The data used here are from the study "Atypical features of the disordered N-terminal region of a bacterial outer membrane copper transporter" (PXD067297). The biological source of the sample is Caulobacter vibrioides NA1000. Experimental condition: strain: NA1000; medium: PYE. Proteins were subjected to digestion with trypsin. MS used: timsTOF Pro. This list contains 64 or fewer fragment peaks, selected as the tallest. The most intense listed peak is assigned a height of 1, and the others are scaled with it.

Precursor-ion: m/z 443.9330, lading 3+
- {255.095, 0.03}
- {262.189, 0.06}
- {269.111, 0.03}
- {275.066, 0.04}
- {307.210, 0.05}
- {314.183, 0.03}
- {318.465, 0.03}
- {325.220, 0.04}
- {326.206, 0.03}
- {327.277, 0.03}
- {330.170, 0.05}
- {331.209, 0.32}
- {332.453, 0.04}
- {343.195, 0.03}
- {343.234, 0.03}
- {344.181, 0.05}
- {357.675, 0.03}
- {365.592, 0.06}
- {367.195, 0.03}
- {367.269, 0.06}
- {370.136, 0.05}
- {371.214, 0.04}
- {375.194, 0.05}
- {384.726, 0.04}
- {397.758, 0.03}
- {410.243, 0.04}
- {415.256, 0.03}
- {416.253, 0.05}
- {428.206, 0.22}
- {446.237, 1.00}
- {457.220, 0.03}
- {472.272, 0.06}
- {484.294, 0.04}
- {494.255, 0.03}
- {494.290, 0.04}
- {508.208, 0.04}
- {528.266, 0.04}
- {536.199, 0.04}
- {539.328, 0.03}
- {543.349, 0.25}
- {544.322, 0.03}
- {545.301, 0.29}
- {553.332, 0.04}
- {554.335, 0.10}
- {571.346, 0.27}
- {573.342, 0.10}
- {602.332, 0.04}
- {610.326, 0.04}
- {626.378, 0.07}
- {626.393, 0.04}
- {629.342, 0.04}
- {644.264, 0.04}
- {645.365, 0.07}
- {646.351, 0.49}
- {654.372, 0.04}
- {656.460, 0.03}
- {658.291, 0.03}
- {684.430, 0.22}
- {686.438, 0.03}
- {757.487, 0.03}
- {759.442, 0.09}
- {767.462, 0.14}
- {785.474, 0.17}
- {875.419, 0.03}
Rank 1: KITEVITVN(deam)GVR
Est. probability: 90%
Modifications: deamidation on N9; Elemental formula: C58H104N16O19; Calculated mass: 1328.7664 Da; Matched intensity: 64%; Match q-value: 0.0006; Observed mass: 1328.777 Da
Explained peaks: 331.209 is y3; 446.237 is y4; 545.301 is y5; 646.351 is y6; 759.442 is y7; 343.234 is b3; 472.272 is b4; 571.346 is b5; 684.430 is b6; 785.474 is b7; 314.183 is y3-NH3; 371.214 is y7-H2O++; 325.220 is b3-H2O; 326.206 is b3-NH3; 553.332 is b5-H2O; 767.462 is b7-H2O; 384.726 is b7-NH3++; 543.349 is a5; 757.487 is a7; 344.181 is ITE internal